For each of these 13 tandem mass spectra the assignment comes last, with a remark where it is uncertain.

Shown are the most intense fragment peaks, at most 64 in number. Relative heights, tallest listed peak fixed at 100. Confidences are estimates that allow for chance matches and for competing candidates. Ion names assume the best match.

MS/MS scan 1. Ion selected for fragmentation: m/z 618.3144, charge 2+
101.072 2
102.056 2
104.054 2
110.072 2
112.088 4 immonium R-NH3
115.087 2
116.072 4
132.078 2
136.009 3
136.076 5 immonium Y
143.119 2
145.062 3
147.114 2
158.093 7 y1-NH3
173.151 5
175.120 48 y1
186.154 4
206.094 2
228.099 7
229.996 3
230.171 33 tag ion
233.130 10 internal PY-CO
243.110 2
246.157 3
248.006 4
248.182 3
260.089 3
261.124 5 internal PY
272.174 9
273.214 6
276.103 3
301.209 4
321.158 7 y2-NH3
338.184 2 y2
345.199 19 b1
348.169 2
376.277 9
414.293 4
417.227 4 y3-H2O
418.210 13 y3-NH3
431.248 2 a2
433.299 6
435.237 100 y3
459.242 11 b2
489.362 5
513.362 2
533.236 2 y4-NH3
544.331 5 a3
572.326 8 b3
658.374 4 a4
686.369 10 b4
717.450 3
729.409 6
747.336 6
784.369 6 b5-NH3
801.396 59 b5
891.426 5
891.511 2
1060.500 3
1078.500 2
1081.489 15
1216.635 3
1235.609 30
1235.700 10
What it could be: {"[TMT6plex]-DNLNDPYR": "99%"}
Modifications: a TMT 6/10/11-plex tag on the N-terminus
Chemical formula: C50[13C]4H83N14[15N]O18
Monoisotopic mass: 1234.6145 Da
Mass error: -0.2 ppm
Explained intensity: 65%
Bonds covered: 7 of 7
Protein's organism: Cupriavidus necator

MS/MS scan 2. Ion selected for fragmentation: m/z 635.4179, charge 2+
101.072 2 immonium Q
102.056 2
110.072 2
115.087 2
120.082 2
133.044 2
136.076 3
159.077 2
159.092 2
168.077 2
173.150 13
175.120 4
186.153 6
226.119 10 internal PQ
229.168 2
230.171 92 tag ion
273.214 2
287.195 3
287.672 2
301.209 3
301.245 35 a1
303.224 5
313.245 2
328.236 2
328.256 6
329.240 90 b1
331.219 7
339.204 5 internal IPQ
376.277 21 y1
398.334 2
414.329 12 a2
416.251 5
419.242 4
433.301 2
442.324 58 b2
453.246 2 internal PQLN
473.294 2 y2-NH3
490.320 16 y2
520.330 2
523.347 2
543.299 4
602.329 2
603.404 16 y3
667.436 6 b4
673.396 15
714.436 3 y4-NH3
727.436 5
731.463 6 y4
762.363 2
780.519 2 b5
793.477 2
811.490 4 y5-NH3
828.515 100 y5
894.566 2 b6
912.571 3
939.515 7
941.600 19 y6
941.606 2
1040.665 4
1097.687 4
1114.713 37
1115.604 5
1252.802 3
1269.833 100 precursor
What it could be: {"[TMT6plex]-VIPQLNK[TMT6plex]": "99%"}
Modifications: a TMT 6/10/11-plex tag on the N-terminus and a TMT 6/10/11-plex tag on K7
Chemical formula: C53[13C]8H106N12[15N]2O14
Monoisotopic mass: 1268.8222 Da
Mass error: -0.8 ppm
Explained intensity: 76%
Bonds covered: 6 of 6
Protein's organism: Cupriavidus necator

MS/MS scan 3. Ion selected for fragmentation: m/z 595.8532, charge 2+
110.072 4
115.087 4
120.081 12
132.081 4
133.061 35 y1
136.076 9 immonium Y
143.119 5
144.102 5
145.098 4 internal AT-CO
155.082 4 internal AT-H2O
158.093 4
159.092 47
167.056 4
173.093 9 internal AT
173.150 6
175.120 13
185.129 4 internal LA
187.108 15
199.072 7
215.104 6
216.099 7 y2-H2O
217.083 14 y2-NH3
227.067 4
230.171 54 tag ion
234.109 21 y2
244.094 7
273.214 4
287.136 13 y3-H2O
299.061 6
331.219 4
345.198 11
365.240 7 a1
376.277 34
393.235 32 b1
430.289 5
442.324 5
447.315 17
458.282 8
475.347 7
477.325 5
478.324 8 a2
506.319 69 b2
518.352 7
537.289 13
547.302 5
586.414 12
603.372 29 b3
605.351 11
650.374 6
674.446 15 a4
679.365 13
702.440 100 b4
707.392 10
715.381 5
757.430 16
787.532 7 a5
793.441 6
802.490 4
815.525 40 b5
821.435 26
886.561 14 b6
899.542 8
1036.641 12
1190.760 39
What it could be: {"[TMT6plex]-YLPVLAATN": "99%"}
Modifications: a TMT 6/10/11-plex tag on the N-terminus
Chemical formula: C53[13C]4H92N11[15N]O15
Monoisotopic mass: 1189.6910 Da
Mass error: +0.7 ppm
Explained intensity: 53%
Bonds covered: 8 of 8
Protein's organism: Cupriavidus necator

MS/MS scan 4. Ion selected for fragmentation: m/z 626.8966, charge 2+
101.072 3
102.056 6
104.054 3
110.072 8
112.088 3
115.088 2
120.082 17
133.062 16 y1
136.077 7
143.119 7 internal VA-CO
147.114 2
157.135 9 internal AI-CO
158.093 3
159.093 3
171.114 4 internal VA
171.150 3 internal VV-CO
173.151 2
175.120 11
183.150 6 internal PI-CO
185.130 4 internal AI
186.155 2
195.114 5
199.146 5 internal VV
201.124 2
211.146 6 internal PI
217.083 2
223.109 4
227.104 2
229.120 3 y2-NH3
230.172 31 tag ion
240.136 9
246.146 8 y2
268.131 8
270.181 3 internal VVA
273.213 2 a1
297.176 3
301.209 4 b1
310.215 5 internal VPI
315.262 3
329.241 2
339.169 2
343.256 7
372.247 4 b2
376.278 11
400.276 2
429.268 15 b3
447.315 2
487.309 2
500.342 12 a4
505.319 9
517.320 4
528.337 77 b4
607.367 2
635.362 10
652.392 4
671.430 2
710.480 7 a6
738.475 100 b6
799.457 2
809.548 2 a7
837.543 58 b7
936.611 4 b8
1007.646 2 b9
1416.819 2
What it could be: {"[TMT6plex]-AAGVPIVVAIN": "99%"}
Modifications: a TMT 6/10/11-plex tag on the N-terminus
Chemical formula: C55[13C]4H102N13[15N]O15
Monoisotopic mass: 1251.7754 Da
Mass error: +2.6 ppm
Explained intensity: 69%
Bonds covered: 9 of 10
Protein's organism: Cupriavidus necator

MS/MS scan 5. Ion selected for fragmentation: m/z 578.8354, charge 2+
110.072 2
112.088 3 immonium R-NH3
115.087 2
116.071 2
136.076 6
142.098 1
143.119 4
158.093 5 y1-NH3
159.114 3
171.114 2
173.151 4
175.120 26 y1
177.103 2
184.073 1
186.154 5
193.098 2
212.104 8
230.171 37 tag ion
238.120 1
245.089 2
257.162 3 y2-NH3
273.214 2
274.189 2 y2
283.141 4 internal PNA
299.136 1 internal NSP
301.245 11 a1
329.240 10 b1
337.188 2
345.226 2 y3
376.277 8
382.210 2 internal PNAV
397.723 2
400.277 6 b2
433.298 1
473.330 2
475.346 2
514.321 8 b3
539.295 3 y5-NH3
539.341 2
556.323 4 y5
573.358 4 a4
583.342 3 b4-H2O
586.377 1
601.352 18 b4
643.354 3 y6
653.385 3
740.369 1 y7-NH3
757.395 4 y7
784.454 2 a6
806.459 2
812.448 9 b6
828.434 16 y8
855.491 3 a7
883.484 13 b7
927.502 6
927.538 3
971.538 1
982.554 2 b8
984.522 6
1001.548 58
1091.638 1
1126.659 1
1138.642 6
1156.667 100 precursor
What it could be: {"[TMT6plex]-VANSPNAVR": "99%"}
Modifications: a TMT 6/10/11-plex tag on the N-terminus
Chemical formula: C46[13C]4H86N15[15N]O15
Monoisotopic mass: 1155.6563 Da
Mass error: -0.1 ppm
Explained intensity: 66%
Bonds covered: 7 of 8
Protein's organism: Cupriavidus necator

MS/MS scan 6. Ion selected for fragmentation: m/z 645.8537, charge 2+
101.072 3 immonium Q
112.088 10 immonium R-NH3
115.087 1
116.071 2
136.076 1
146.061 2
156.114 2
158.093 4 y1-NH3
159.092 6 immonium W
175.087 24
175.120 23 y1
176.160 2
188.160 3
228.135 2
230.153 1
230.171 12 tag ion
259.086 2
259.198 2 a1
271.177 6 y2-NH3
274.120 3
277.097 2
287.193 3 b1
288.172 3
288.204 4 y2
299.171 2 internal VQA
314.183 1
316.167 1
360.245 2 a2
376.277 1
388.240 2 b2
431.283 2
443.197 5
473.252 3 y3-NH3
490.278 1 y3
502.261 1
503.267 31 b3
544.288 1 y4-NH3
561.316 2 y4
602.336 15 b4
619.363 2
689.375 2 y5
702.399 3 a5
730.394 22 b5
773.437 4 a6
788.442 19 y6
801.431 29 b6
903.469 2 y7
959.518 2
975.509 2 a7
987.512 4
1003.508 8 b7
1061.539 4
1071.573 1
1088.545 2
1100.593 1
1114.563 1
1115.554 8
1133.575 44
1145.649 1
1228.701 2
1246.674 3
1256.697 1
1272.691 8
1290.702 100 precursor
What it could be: {"[TMT6plex]-GTDVQAW[Oxidation]IR": "90%"}
Modifications: a TMT 6/10/11-plex tag on the N-terminus and oxidation on W7
Chemical formula: C54[13C]4H92N15[15N]O17
Monoisotopic mass: 1289.6931 Da
Mass error: -0.2 ppm
Explained intensity: 69%
Bonds covered: 8 of 8
Protein's organism: Gallus gallus

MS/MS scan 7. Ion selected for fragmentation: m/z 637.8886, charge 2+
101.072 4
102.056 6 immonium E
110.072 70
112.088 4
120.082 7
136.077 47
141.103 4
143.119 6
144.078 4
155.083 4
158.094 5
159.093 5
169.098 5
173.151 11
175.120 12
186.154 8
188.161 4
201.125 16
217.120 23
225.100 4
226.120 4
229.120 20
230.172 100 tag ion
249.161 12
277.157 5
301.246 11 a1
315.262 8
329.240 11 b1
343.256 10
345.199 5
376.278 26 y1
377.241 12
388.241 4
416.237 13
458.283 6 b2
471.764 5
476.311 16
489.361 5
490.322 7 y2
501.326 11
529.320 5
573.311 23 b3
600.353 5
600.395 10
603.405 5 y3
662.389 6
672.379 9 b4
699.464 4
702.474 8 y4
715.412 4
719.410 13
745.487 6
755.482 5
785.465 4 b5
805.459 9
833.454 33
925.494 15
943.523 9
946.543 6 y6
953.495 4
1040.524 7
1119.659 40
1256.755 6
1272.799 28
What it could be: {"[TMT6plex]-VEDVLNK[TMT6plex]": "85%", "something else": "15%"}
Modifications: a TMT 6/10/11-plex tag on the N-terminus and a TMT 6/10/11-plex tag on K7
Chemical formula: C51[13C]8H101N11[15N]2O17
Monoisotopic mass: 1273.7647 Da
Mass error: -1.6 ppm
Explained intensity: 28%
Bonds covered: 6 of 6
Protein's organism: Cupriavidus necator

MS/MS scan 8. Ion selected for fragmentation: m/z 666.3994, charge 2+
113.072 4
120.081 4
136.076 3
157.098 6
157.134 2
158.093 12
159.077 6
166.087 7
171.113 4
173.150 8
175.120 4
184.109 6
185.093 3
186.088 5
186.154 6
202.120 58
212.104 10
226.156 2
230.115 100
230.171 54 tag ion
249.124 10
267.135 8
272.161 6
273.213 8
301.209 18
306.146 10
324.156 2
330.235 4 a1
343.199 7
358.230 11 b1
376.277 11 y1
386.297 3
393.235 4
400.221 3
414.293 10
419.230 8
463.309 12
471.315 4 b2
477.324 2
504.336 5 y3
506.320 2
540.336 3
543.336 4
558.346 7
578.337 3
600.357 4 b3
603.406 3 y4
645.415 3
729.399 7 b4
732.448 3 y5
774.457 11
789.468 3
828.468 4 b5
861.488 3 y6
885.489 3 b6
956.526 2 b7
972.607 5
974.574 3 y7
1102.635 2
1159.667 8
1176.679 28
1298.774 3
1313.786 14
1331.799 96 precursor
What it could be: {"[TMT6plex]-QIEEVGAK[TMT6plex]": "90%"}
Modifications: a TMT 6/10/11-plex tag on the N-terminus and a TMT 6/10/11-plex tag on K8
Chemical formula: C53[13C]8H104N12[15N]2O18
Monoisotopic mass: 1330.7862 Da
Mass error: -1.5 ppm
Explained intensity: 32%
Bonds covered: 7 of 7
Protein's organism: Cupriavidus necator

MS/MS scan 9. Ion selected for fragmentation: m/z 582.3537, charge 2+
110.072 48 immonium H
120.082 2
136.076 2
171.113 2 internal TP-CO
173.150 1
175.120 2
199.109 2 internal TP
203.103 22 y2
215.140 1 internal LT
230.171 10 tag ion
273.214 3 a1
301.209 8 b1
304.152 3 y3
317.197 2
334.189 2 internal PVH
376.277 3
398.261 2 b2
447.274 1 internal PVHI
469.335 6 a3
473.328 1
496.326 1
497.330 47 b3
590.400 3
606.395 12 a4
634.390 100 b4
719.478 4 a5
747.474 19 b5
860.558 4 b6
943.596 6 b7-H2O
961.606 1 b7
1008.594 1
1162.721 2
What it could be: {"[TMT6plex]-APVHILTPS": "99%"}
Modifications: a TMT 6/10/11-plex tag on the N-terminus
Chemical formula: C51[13C]4H91N12[15N]O14
Monoisotopic mass: 1162.6913 Da
Mass error: +1.3 ppm
Explained intensity: 94%
Bonds covered: 7 of 8
Protein's organism: Cupriavidus necator

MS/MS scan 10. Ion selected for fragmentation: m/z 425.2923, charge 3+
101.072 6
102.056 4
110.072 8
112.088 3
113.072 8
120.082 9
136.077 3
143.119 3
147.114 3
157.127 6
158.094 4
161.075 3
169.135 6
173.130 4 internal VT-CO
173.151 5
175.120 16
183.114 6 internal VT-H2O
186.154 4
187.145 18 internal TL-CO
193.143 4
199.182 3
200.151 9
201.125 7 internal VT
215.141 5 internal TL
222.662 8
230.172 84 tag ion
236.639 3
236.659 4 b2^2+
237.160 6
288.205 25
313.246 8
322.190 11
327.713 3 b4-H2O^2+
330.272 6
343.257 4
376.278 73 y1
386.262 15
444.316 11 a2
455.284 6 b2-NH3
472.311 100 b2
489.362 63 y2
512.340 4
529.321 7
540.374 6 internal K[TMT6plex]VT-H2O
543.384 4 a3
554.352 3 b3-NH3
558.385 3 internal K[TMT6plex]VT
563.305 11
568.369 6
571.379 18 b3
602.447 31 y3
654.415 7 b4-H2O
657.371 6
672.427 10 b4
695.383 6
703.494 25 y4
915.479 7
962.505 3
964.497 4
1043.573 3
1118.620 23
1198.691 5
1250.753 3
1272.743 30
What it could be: {"NK[TMT6plex]VTLLK[TMT6plex]": "99%"}
Modifications: a TMT 6/10/11-plex tag on K2 and a TMT 6/10/11-plex tag on K7
Chemical formula: C53[13C]8H110N12[15N]2O14
Monoisotopic mass: 1272.8535 Da
Mass error: +1.2 ppm
Explained intensity: 61%
Bonds covered: 5 of 6
Protein's organism: Cupriavidus necator

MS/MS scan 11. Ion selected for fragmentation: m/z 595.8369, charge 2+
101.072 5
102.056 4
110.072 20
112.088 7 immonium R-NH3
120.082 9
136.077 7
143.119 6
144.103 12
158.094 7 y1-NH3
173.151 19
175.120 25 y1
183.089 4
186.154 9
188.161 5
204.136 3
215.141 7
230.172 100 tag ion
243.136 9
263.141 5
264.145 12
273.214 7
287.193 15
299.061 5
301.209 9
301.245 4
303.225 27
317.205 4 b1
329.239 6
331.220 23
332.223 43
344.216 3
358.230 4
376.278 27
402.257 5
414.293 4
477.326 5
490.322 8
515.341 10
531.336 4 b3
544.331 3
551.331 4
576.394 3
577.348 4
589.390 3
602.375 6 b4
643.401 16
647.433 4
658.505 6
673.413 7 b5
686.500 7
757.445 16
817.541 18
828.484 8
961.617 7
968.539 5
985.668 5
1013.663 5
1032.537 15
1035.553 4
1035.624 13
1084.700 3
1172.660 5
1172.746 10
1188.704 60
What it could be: {"[TMT6plex]-STLAALNDR with an M+1 precursor": "45%", "[TMT6plex]-GASVRC[Carbamidomethyl]RR": "20%", "[TMT6plex]-STLAALN[Deamidated]DR": "5%", "something else": "30%"}

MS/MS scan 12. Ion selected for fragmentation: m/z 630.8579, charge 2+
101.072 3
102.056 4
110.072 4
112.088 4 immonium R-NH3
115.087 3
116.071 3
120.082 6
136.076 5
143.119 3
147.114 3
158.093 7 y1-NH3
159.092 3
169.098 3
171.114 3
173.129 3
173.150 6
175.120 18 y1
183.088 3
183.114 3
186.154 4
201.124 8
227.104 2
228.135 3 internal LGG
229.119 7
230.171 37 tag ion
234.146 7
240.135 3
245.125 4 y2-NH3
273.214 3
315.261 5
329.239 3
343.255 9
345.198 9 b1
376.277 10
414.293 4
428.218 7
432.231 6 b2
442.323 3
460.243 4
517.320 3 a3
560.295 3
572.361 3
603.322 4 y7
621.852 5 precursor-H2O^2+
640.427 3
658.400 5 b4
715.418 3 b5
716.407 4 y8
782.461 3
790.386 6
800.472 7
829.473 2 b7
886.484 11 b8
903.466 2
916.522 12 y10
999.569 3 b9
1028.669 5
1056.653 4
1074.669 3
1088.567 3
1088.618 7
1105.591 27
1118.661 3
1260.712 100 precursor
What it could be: {"[TMT6plex]-DSLLGGGGLSR": "99%"}
Modifications: a TMT 6/10/11-plex tag on the N-terminus
Chemical formula: C50[13C]4H94N15[15N]O18
Monoisotopic mass: 1259.7037 Da
Mass error: -1.9 ppm
Explained intensity: 53%
Bonds covered: 9 of 10
Protein's organism: Cupriavidus necator

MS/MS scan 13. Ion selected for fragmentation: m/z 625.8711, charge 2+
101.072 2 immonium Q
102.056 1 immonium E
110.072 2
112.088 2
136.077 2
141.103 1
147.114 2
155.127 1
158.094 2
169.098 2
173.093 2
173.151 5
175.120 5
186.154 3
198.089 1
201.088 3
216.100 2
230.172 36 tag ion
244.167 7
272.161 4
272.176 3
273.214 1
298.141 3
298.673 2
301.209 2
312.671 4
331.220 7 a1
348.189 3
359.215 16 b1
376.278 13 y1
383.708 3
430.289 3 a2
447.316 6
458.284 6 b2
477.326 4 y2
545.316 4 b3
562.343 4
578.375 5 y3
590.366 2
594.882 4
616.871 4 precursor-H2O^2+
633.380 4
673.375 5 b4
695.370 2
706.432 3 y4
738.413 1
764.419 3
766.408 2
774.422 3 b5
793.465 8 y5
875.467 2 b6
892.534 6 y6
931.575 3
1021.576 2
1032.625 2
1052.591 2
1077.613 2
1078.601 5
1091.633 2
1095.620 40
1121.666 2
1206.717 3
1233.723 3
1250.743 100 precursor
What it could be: {"[TMT6plex]-EVSQTTK[TMT6plex]": "99%"}
Modifications: a TMT 6/10/11-plex tag on the N-terminus and a TMT 6/10/11-plex tag on K7
Chemical formula: C48[13C]8H97N11[15N]2O18
Monoisotopic mass: 1249.7284 Da
Mass error: -0.6 ppm
Explained intensity: 58%
Bonds covered: 6 of 6
Protein's organism: Cupriavidus necator

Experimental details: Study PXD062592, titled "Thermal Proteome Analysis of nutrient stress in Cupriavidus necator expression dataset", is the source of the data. The sample was taken from Cupriavidus necator H16. The protease used was trypsin. Mass spectrometer: Q Exactive. Processing: isotope clusters collapsed and converted to charge 1; other peaks left as measured.